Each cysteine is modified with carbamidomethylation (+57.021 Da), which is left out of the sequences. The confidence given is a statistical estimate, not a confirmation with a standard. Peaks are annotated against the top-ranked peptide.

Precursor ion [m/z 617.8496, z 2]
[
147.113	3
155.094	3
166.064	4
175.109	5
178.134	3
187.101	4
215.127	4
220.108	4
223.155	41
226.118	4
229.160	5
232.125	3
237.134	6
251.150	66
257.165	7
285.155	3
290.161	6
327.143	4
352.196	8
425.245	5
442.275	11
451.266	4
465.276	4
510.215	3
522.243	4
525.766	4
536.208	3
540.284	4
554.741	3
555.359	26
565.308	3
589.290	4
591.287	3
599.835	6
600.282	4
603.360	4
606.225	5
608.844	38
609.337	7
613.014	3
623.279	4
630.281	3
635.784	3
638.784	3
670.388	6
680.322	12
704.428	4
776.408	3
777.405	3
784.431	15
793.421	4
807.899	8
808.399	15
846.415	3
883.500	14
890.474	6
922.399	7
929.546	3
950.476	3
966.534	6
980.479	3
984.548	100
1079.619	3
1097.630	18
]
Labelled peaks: 984.548 is y9, 251.150 is b2, 223.155 is a2, 608.844 is p-H2O^2+, 555.359 is y5, 1097.630 is y10, 784.431 is y7, 883.500 is y8, 442.275 is y4, 352.196 is b3, 609.337 is p-NH3^2+, 890.474 is b8, 966.534 is y9-H2O, 670.388 is y6, 425.245 is y4-NH3, 451.266 is b4, 793.421 is b7, 565.308 is b5, 1079.619 is y10-H2O
Sequence: HLTVNDLPLGR 99%
PTMs: none; Elemental formula: C54H91N17O16; Calculated mass: 1233.6830 Da; Error: +1.4 ppm; Matched intensity: 66%; Backbone bonds with an ion: 8 of 10; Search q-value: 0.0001; Protein match: Peroxiredoxin PRX3 (PRX3, A0A125YZK4); Location: 222-232; Precursor neutral mass: 1233.685 Da

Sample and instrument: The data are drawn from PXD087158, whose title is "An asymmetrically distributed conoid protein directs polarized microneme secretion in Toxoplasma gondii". Taxon: Toxoplasma gondii ME49. Recorded for this sample: extract: streptavidin enrichment of biotinylated proteins, in-gel tryptic digest. Enzymatic digestion was performed using trypsin.